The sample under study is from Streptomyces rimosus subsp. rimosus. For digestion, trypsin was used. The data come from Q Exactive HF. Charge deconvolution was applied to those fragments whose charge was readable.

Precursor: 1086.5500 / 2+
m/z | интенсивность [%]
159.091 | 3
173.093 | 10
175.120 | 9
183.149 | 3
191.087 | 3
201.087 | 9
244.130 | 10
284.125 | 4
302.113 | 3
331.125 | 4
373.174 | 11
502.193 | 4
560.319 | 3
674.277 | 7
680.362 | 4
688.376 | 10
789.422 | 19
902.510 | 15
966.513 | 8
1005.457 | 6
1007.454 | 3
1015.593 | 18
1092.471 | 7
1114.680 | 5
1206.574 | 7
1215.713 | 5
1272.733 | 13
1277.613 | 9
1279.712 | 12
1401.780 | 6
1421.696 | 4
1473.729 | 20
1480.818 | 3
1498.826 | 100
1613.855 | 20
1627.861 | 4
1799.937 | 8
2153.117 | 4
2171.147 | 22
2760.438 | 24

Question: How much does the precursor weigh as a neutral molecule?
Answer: 2171.085 Da, i.e. (m/z − 1.00728) × 2.

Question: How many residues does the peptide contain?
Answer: Its length is 22 residues.

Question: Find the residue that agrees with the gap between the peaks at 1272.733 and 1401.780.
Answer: The residue matching the gap of 129.047 is glutamate (E), residue mass 129.043.

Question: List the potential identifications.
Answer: TAAEWDPEGTVLLTGATGGLGR
How sure: 99%

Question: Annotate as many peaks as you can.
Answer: 1498.826 (y16), 1613.855 (y17), 789.422 (y9), 1015.593 (y11), 902.510 (y10), 1272.733 (y14), 373.174 (b4), 688.376 (y8), 244.130 (b3), 173.093 (b2), 201.087 (int. AE), 175.120 (y1), 1799.937 (y18), 674.277 (b6), 1401.780 (y15), 1215.713 (y13), 502.193 (int. AEWD), 284.125 (int. PEG), 1480.818 (y16-H2O), 159.091 (immonium W), 560.319 (y6), 302.113 (int. WD)